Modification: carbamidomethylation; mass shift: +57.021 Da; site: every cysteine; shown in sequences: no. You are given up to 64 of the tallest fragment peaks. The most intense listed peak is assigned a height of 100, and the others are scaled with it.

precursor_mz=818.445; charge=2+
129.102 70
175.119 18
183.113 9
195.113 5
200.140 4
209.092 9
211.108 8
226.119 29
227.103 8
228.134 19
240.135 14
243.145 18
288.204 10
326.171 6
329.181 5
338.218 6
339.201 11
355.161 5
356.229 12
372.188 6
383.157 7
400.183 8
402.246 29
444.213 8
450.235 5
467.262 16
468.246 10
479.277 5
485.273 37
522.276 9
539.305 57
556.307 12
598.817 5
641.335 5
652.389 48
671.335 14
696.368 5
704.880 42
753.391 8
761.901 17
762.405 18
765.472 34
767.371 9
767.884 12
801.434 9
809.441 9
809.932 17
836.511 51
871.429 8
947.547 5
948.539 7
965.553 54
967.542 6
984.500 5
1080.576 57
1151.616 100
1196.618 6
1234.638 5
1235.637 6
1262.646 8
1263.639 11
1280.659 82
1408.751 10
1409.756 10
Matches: {"LNKEADEALLHNLR": 0.99}
Modified residues: none
Chemical formula: C70H118N22O23
Monoisotopic mass: 1634.8740 Da
Backbone bonds with an ion: 13 of 13
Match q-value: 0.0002
From protein: Filensin (BFSP1, Q12934)
Residues: 144-157
Protein's organism: Homo sapiens
Peak labels:
129.102 70 ?
175.119 18 y1+
183.113 9 ?
195.113 5 ?
200.140 4 a2+
209.092 9 ?
211.108 8 b2-NH3+
226.119 29 ?
227.103 8 ?
228.134 19 b2+
240.135 14 ?
243.145 18 int. NK
288.204 10 y2+
326.171 6 ?
329.181 5 int. KEA
338.218 6 b3-H2O+
339.201 11 b3-NH3+
355.161 5 ?
356.229 12 b3+
372.188 6 int. NKE
383.157 7 ?
400.183 8 ?
402.246 29 y3+
444.213 8 ?
450.235 5 ?
467.262 16 b4-H2O+
468.246 10 b4-NH3+
479.277 5 ?
485.273 37 b4+
522.276 9 y4-NH3+
539.305 57 y4+
556.307 12 b5+
598.817 5 ?
641.335 5 ?
652.389 48 y5+
671.335 14 b6+
696.368 5 y12-NH3++
704.880 42 y12++
753.391 8 y13-NH3++
761.901 17 y13++
762.405 18 y13++ 13C
765.472 34 y6+
767.371 9 ?
767.884 12 ?
801.434 9 ?
809.441 9 precursor-H2O++
809.932 17 precursor-NH3++
836.511 51 y7+
871.429 8 ?
947.547 5 y8-H2O+
948.539 7 ?
965.553 54 y8+
967.542 6 ?
984.500 5 b9+
1080.576 57 y9+
1151.616 100 y10+
1196.618 6 ?
1234.638 5 b11+
1235.637 6 b11+ 13C
1262.646 8 y11-H2O+
1263.639 11 y11-NH3+
1280.659 82 y11+
1408.751 10 y12+
1409.756 10 y12+ 13C

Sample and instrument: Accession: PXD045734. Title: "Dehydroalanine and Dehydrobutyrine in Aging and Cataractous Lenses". Organism(s): Homo sapiens. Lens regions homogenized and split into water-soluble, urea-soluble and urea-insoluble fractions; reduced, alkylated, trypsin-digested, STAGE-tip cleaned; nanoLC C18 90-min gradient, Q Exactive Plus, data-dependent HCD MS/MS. Sample details: material: lens fiber cells; extract: urea-insoluble fraction. Proteolytic enzyme: trypsin. The experiment used HCD for fragmentation.